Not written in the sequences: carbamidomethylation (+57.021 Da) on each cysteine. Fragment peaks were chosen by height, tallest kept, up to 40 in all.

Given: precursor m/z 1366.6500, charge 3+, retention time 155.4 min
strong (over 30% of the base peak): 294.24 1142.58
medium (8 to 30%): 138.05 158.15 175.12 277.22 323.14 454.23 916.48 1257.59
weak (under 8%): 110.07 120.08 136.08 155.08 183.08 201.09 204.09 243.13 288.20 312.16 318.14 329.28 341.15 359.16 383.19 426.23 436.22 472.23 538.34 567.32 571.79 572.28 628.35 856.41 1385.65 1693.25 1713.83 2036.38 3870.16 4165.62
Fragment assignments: 110.07 is imm(H) | 120.08 is imm(F) | 155.08 is PG internal | 175.12 is y1 | 183.08 is b2-H2O | 201.09 is b2 | 243.13 is LE internal | 288.20 is y2 | 341.15 is b4-H2O | 359.16 is b4 | 454.23 is b5-H2O | 472.23 is b5 | 538.34 is y4 | 567.32 is b6-H2O | 571.79 is y9^2 | 916.48 is y7 | 1142.58 is y9 | 1257.59 is y10 | 1385.65 is y11 | 1713.83 is y15
Best match: EAASLLEAGEERPGEQSQGTQSQGSALQDPECFAHLLR at M+1 (0.90)
Modified residues: only the fixed ones; Intensity explained: 58%; From protein: Menin (MEN1, O00255); Protein's organism: Homo sapiens; Neutral mass: 4096.928 Da (M+1 peak); Order taken from the database: E1-A2, A3-S4, L6-Q23, G24-L27, P30-E31, C32-A34, H35-L36

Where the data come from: Species sampled: Homo sapiens. Experimental condition: material: peripheral blood mononuclear cells; treatment: inflammatory stimulation plus dexamethasone; extract: nuclear proteins; method: Q Exactive LC-MS/MS. Proteins were cut into peptides with trypsin. The spectra were recorded with HCD fragmentation.